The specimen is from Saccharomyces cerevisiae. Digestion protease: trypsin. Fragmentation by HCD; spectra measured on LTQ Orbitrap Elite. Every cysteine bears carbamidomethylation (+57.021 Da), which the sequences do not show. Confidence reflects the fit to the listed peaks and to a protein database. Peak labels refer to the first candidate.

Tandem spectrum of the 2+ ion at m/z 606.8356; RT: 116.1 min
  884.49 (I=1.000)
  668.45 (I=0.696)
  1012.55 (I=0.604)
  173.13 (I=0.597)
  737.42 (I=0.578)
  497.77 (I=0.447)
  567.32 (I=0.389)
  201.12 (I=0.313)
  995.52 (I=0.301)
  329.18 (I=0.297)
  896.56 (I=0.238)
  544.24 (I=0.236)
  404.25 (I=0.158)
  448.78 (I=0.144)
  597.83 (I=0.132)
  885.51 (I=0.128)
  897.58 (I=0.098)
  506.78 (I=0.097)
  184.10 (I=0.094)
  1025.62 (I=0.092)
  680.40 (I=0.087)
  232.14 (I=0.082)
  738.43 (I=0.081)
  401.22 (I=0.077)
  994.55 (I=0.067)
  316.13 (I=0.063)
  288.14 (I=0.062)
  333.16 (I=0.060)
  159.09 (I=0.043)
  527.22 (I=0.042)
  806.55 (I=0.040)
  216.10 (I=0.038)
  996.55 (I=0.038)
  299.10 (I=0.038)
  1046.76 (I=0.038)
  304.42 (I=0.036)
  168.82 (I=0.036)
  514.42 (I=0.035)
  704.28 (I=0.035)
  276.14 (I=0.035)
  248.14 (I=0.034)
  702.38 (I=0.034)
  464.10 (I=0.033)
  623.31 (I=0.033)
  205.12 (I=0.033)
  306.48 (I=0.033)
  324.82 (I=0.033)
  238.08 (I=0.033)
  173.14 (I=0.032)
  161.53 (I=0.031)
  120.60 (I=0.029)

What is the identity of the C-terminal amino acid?
Lysine, symbol K.

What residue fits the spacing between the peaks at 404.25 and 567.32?
The gap amounts to 163.07; the matching residue is tyrosine (Y) at residue mass 163.06.

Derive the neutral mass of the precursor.
The calculation (m/z − 1.00728) × 2 returns 1211.657 Da.

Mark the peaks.
173.13	a2
201.12	b2
329.18	b3
333.16	int(QFG)
404.25	y4
497.77	y9-18(2+)
506.78	y9(2+)
567.32	y5
597.83	parent-18(2+)
680.40	y6
737.42	y7
884.49	y8
995.52	y9-17
1012.55	y9

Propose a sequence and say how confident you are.
SLQFGIYGSLK (very strong, 99%)

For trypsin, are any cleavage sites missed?
Zero missed sites.

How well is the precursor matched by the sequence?
We calculate m/z 606.8348, so the error is +1.3 ppm.

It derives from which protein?
Mitochondrial phosphate carrier protein (MIR1, P23641), residues 285 to 295.

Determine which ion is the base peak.
For m/z 884.49, the assignment is y8: the last 8 residues (FGIYGSLK), charge 1+.